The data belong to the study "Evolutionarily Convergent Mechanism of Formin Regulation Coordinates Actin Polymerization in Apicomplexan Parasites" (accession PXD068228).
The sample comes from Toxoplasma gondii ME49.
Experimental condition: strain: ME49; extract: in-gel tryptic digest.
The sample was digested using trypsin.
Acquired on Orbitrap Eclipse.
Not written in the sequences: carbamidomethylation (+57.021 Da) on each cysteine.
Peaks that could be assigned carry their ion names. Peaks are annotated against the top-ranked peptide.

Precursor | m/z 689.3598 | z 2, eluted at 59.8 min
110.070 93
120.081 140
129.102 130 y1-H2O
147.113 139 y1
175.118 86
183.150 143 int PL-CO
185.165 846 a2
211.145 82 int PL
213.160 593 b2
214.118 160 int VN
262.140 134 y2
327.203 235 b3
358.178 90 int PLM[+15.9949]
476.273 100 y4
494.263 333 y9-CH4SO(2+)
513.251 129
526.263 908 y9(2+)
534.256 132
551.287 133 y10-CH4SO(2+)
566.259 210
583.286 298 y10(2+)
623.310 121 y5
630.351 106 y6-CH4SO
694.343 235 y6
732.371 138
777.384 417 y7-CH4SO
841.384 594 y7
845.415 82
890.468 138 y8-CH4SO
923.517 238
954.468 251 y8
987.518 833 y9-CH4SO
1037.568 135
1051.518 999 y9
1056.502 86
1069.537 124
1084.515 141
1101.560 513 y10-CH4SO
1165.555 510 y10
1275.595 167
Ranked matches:
#1 IVNPLM[+15.9949]AM[+15.9949]TIDK (99%)
PTMs: oxidation on M6 and oxidation on M8; Intensity explained: 83%; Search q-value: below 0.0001; Protein match: Splicing factor 3b, subunit 3, putative (TGME49_230960, A0A125YIG4)